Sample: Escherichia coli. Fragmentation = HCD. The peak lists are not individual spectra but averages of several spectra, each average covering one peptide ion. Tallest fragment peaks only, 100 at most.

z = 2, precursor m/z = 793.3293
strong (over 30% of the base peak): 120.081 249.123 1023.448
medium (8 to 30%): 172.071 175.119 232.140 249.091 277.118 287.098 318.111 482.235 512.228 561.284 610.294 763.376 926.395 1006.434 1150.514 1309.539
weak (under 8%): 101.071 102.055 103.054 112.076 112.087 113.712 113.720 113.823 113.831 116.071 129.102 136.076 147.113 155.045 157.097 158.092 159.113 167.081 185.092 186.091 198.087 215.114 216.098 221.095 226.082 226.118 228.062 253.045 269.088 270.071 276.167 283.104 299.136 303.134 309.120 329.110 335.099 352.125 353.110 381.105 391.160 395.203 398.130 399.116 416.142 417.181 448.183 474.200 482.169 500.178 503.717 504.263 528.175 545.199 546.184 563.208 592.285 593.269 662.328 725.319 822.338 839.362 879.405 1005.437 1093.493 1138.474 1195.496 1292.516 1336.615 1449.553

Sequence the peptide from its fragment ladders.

Precursor (2+) at m/z 793.3293: neutral mass 1584.644 Da.

y series, reading in from the C-terminus, initial value water plus a proton (19.018):
y1 175.119: +156.101 = R
y2 232.140: +57.021 = G
y3 395.203: +163.063 = Y
y4 482.235: +87.032 = S
y5 610.294: +128.059 = Q
y6 725.319: +115.025 = D
y7 839.362: +114.043 = N
y8 926.395: +87.033 = S
y9 1023.448: +97.053 = P
y10 1138.474: +115.026 = D
y11 1195.496: +57.022 = G
y12 1309.539: +114.043 = N
Going from the last y ion to the whole peptide (MH+): 276.11 = a gap that may be E + F (this step gives no order)

For the b series, read from the N-terminus and start from a proton (1.007):
b2 277.118: +276.111 = a gap that may be E + F (this step gives no order)
b3 391.160: +114.042 = N
b4 448.183: +57.023 = G
b5 563.208: +115.025 = D

The steps fix <gap 276.111>NGDPSNDQSYGR, where a mass stands for residues that they leave open.

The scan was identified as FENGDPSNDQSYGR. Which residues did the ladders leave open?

FE weighs 276.111, for the gap of 276.111.
Peptide mass: 1584.644 Da (calculated).

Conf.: confident, 99%
Peak annotations:
* 101.071 = immonium Q
* 102.055 = immonium E
* 112.087 = immonium R-NH3
* 120.081 = immonium F
* 136.076 = immonium Y
* 157.097 = internal-PS-CO
* 158.092 = y1-NH3
* 167.081 = internal-PS-H2O
* 172.071 = internal-NG
* 175.119 = y1
* 185.092 = internal-PS
* 198.087 = internal-QS-H2O
* 215.114 = y2-NH3
* 216.098 = internal-QS
* 221.095 = internal-YG
* 232.140 = y2
* 249.123 = a2
* 277.118 = b2
* 287.098 = internal-NGD
* 299.136 = internal-PSN
* 391.160 = b3
* 395.203 = y3
* 416.142 = internal-ENGD
* 448.183 = b4
* 482.235 = y4
* 503.717 = y9-NH3++
* 512.228 = y9++
* 545.199 = b5-H2O
* 546.184 = b5-NH3
* 563.208 = b5
* 592.285 = y5-H2O
* 593.269 = y5-NH3
* 610.294 = y5
* 725.319 = y6
* 822.338 = y7-NH3
* 839.362 = y7
* 926.395 = y8
* 1005.437 = y9-H2O
* 1023.448 = y9
* 1138.474 = y10
* 1195.496 = y11
* 1292.516 = y12-NH3
* 1309.539 = y12